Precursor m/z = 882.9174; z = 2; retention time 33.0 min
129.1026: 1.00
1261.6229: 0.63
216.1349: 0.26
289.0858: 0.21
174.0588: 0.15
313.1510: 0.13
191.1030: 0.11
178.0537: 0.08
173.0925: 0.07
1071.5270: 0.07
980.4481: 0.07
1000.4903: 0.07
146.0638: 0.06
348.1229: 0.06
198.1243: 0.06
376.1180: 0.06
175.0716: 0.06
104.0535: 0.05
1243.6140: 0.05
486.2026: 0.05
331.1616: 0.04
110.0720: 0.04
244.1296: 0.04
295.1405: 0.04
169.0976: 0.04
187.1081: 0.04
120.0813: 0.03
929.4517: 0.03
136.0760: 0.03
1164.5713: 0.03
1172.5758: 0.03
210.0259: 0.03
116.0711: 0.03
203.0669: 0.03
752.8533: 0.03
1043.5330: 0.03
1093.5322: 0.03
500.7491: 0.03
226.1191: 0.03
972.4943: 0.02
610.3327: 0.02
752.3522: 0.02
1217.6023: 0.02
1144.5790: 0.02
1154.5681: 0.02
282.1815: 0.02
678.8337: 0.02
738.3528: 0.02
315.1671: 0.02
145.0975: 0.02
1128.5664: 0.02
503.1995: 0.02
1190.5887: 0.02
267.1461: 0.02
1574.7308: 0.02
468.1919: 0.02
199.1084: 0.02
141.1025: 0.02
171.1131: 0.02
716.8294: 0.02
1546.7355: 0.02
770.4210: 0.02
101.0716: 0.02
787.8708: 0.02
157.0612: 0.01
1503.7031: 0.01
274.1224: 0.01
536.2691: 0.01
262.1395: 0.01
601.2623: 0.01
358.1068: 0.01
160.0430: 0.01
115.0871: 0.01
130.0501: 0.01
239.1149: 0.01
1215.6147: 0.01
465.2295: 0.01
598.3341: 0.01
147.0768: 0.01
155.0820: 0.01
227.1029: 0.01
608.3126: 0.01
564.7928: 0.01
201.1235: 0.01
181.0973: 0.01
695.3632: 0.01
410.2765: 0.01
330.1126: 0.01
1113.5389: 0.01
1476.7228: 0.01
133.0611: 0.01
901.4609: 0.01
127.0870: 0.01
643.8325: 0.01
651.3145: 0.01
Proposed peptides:
1) (+42.01)-MDSKPALGRDSTMAATA - confident
PTMs: acetylation on the N-terminus | Elemental formula: C71H121N21O27S2 | Cleavages seen: 12 of 16 | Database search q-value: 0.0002 | Source protein: H15 domain-containing protein (A0A1I8J307) | Taxon: Macrostomum lignano | Measured neutral mass: 1763.820 Da
Fragment matches: 191.1030 y2, 262.1395 y3, 980.4481 y10, 1093.5322 y11, 1164.5713 y12, 1261.6229 y13, 695.3632 y14^2+, 174.0588 b1, 289.0858 b2, 376.1180 b3, 601.2623 b5, 1113.5389 b10, 651.3145 b12^2+, 716.8294 b13^2+, 1503.7031 b14, 752.3522 b14^2+, 1574.7308 b15, 787.8708 b15^2+, 173.0925 y2-H2O, 244.1296 y3-H2O, 315.1671 y4-H2O, 1243.6140 y13-H2O, 358.1068 b3-H2O, 486.2026 b4-H2O, 146.0638 a1, 348.1229 a3, 1546.7355 a15, 274.1224 int MAA, 282.1815 int PAL, 313.1510 int DSK-H2O, 331.1616 int DSK, 410.2765 int KPAL, 610.3327 int PALGRD, 104.0535 Imm-M, 752.8533 b14^2+ isotope

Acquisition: The analysed material came from Macrostomum lignano. Digestion enzyme: Lys-N. Spectra from Q Exactive, fragmentation method HCD.